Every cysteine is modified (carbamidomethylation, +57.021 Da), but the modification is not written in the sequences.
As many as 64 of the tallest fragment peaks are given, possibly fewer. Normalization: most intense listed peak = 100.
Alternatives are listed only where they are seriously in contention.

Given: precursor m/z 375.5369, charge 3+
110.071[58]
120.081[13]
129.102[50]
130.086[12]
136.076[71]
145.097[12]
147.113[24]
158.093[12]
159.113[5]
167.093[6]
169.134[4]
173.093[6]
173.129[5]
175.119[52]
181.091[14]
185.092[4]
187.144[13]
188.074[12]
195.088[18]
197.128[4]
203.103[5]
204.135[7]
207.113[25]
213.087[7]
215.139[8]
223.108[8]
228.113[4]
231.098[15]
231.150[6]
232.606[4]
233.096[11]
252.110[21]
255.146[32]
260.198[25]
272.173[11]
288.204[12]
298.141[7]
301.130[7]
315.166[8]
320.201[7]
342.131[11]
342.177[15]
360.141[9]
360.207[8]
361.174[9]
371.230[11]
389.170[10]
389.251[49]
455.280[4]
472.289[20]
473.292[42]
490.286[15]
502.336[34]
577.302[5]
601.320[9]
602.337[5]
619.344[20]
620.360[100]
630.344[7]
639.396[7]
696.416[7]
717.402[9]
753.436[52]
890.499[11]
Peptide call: AYHGGHLTIR
Posterior probability: 99%
Formula: C50H77N17O13 | Theoretical neutral mass: 1123.5887 Da | Explained intensity: 39% | Backbone bonds with an ion: 8 of 9 | Protein match: Small ribosomal subunit protein bS16m (Mrps16, Q9CPX7) | Position in protein: 11-20 | Organism: Mus musculus | Neutral mass: 1123.589 Da
Peak annotations:
110.071 imm. H
136.076 imm. Y
158.093 y1-NH3+
175.119 y1+
207.113 a2+
252.110 int HGG
288.204 y2+
320.201 y5++
389.170 int HGGH
389.251 y3+
502.336 y4+
639.396 y5+
696.416 y6+
753.436 y7+
890.499 y8+

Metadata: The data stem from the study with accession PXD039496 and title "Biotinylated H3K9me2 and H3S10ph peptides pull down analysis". In terms of species, the sample is from Mus musculus. The sample: strain: EGFP-SSC cell line; material: spermatogonial stem cell lysate; time: 48 h differentiation co-culture; extract: biotin-streptavidin peptide pull-down, on-bead digest. The sample was digested using trypsin. Source instrument: Orbitrap Fusion Lumos. The peak lists were processed by MaxQuant, which moves fragments of known charge to their 1+ m/z.